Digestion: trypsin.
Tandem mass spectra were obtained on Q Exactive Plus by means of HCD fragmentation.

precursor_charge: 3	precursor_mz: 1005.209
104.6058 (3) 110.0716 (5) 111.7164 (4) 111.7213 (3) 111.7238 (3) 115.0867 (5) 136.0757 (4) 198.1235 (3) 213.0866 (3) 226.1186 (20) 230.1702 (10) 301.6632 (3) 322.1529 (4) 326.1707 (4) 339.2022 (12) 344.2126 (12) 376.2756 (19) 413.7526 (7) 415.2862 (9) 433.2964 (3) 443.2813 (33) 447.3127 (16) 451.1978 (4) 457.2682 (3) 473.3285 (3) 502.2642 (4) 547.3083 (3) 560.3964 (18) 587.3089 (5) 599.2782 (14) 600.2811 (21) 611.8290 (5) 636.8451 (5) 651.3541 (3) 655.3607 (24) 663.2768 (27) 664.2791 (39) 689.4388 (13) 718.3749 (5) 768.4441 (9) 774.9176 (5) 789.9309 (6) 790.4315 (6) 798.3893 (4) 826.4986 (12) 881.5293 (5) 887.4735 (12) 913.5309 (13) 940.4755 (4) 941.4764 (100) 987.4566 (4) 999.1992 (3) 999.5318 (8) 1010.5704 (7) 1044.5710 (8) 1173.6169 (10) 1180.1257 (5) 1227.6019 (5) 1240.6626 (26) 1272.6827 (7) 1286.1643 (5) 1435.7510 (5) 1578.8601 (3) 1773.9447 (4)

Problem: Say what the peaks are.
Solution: 376.2756: y1 +K[+229.1629], 447.3127: y2 +A, 560.3964: y3 +L, 689.4388: y4 +E, 826.4986: y5 +H, 413.7526: y5²⁺, 913.5309: y6 +S, 457.2682: y6²⁺, 1044.5710: y7 +M, 1173.6169: y8 +E, 587.3089: y8²⁺, 1272.6827: y9 +V, 636.8451: y9²⁺, 1435.7510: y10 +Y, 718.3749: y10²⁺, 774.9176: y11²⁺ +L, 1773.9447: y13 +PQ, 887.4735: y13²⁺, 1180.1257: y18²⁺, 1286.1643: y20²⁺ +PN[+0.9840], 344.2126: b1 +[+229.1629]-N, 443.2813: b2 +V, 655.3607: b4 +PN[+0.9840], 768.4441: b5 +L, 881.5293: b6 +L, 1010.5704: b7 +E, 1240.6626: b9 +TE, 1578.8601: b12 +PQL, 1227.6019: b19²⁺, 415.2862: a2, 999.1992: parent-H2O³⁺, 999.5318: parent-NH3³⁺, 198.1235: internal PQ-CO, 213.0866: internal PN[+0.9840], 226.1186: internal PQ, 326.1707: internal PN[+0.9840]L, 339.2022: internal PQL, 502.2642: internal PQLY, 110.0716: H immonium, 136.0757: Y immonium, 230.1702: whole tag

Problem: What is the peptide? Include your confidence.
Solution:
#1 [+229.1629]-NVPN[+0.9840]LLETEPQLYVEMSHELAK[+229.1629] (0.98)